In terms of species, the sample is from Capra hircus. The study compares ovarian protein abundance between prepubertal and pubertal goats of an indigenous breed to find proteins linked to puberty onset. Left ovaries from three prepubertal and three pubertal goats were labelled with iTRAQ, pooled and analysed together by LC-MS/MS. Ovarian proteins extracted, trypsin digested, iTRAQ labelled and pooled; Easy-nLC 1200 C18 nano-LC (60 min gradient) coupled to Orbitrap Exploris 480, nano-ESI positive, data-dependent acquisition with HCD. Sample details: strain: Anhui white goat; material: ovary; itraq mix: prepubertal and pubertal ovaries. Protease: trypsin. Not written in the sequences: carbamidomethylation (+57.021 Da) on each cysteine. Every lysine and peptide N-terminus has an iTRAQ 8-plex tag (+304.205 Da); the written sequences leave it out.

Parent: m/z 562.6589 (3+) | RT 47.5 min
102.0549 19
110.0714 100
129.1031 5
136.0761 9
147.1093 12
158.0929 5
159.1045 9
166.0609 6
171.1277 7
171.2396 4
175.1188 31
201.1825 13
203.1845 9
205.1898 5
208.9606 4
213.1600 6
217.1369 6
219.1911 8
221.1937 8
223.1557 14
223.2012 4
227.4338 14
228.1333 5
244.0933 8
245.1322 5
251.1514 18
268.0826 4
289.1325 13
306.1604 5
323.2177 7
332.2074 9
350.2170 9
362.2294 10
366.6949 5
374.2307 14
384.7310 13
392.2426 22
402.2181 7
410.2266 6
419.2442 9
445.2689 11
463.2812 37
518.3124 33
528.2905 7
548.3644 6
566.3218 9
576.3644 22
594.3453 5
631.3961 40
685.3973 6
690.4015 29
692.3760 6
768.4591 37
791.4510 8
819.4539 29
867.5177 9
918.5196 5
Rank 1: SALNEVHLVLMR, probability 0.99
Mods: only the fixed ones
Formula: C67[13C]7H128N21[15N]O20S
Error: -3.1 ppm
Explained intensity: 74%
Precursor neutral mass: 1684.955 Da
Order not shown by the fragments: none
Ions assigned: 175.1188 (y1); 306.1604 (y2); 419.2442 (y3); 518.3124 (y4); 631.3961 (y5); 768.4591 (y6); 384.7310 (y6++); 867.5177 (y7); 392.2426 (b1); 463.2812 (b2); 576.3644 (b3); 690.4015 (b4); 819.4539 (b5); 918.5196 (b6); 528.2905 (b7++); 158.0929 (y1-NH3); 289.1325 (y2-NH3); 402.2181 (y3-NH3); 445.2689 (b2-H2O); 548.3644 (a3); 791.4510 (a5); 213.1600 (int LV); 217.1369 (int LM-CO); 223.1557 (int HL-CO); 228.1333 (int LN); 244.0933 (int NE); 245.1322 (int LM); 251.1514 (int HL); 350.2170 (int VHL); 102.0549 (imm(E)); 110.0714 (imm(H))